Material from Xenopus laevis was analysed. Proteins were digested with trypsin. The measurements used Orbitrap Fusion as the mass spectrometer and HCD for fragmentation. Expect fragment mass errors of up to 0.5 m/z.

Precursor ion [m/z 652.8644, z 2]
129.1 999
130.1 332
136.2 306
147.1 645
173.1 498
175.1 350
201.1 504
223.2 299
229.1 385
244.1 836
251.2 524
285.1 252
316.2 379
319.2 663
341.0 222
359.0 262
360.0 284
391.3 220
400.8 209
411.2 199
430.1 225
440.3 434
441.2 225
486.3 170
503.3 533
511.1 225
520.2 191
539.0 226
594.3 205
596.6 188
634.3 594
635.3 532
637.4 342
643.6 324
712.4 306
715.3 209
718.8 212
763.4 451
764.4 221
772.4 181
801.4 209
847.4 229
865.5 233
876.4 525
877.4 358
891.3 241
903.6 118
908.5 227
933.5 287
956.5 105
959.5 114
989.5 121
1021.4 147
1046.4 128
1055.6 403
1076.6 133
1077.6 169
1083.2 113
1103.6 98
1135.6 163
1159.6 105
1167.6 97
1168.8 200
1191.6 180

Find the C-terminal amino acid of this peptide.
Lysine (K).

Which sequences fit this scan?
#1 LDSILEGHPVPK	0.99

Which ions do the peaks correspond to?
129.1 [y1-H2O] | 147.1 [y1] | 201.1 [a2] | 229.1 [b2] | 244.1 [y2] | 316.2 [b3] | 411.2 [b4-H2O] | 440.3 [y4] | 539.0 [y10++] | 596.6 [y11++] | 634.3 [y6] | 643.6 [p-H2O++] | 763.4 [y7] | 764.4 [y7 M+1] | 847.4 [b8-H2O] | 865.5 [b8] | 876.4 [y8] | 877.4 [y8 M+1] | 989.5 [y9] | 1076.6 [y10] | 1191.6 [y11]

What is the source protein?
Transketolase (LOC780759, A8WH37), residues 132 to 143 (not unique: other genes encoding it, 3).

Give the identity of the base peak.
m/z 129.1 is due to y1-H2O, that is, the last residue (K), charge 1+ after loss of water.

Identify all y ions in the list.
y1, y2, y4, y6, y7, y8, y9, y10 and y11.